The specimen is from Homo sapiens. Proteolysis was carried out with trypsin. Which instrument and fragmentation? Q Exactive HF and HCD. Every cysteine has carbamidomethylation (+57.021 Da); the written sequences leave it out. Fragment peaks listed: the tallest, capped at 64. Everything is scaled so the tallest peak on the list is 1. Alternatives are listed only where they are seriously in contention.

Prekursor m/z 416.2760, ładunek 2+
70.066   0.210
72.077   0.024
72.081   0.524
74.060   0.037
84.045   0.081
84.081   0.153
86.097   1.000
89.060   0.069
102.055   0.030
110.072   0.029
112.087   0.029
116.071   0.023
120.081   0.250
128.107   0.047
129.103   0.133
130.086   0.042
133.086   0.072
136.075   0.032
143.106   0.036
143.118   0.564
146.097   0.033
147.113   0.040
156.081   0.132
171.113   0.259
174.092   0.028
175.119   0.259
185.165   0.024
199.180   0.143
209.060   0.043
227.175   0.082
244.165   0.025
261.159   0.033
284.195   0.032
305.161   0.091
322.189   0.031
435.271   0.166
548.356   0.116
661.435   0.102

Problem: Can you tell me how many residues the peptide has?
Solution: 7 residues in total.

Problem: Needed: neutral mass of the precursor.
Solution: A neutral mass of 830.537 Da follows from (m/z − 1.00728) × 2.

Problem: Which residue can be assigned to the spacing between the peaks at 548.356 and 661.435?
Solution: It works out to 113.079, which fits leucine or isoleucine (L/I) (residue mass 113.084).

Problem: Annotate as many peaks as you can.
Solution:
ion	m/z
y1+ +R	175.119
y2+ +F	322.189
y3+ +I	435.271
y4+ +I	548.356
y5+ +L	661.435
b2+ +AV	171.113
b3+ +L	284.195
y2-NH3+	305.161
a2+	143.118
int(LI-CO)	199.180
int(LI)	227.175
int(IF)	261.159
imm(V)	72.081
imm(L/I)	86.097
imm(R-NH3)	112.087
imm(F)	120.081

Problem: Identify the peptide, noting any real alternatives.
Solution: AVLIIFR
Match confidence: secure, 98%